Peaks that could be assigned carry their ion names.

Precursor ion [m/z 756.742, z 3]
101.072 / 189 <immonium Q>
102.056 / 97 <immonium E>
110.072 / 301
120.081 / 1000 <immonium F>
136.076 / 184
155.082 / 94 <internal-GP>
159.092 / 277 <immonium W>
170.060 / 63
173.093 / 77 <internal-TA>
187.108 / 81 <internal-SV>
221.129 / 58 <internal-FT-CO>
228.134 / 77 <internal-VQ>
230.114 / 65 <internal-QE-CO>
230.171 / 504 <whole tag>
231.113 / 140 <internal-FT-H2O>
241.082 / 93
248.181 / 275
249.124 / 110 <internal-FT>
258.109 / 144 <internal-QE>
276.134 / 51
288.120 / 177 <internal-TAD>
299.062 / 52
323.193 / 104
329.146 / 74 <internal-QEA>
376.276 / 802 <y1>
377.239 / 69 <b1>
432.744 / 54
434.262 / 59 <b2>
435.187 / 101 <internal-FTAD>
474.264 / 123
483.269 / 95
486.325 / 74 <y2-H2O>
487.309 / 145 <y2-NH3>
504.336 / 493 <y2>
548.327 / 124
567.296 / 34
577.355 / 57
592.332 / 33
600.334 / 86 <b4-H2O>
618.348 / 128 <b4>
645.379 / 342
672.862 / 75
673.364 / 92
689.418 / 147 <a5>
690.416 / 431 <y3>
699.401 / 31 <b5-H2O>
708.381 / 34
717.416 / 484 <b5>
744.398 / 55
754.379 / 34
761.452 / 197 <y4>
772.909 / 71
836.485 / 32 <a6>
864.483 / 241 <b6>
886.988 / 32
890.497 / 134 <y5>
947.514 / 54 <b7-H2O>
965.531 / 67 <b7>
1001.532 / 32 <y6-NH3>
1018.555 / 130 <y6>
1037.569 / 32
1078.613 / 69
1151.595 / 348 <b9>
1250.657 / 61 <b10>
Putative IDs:
- [+229.1629]-FGPSVFTADVQEAWQK[+229.1629] [very strong, 99%]
Modifications: a TMT 6/10/11-plex tag on the N-terminus and a TMT 6/10/11-plex tag on K16; Molecular formula: C100[13C]8H160N22[15N]2O29; Observed mass: 2267.204 Da

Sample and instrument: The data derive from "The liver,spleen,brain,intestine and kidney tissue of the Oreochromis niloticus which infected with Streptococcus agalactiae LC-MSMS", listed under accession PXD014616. Sample from Oreochromis niloticus niloticus. The sample: fraction: 5. The protease used was trypsin. The measurements used Q Exactive as the mass spectrometer and HCD for fragmentation.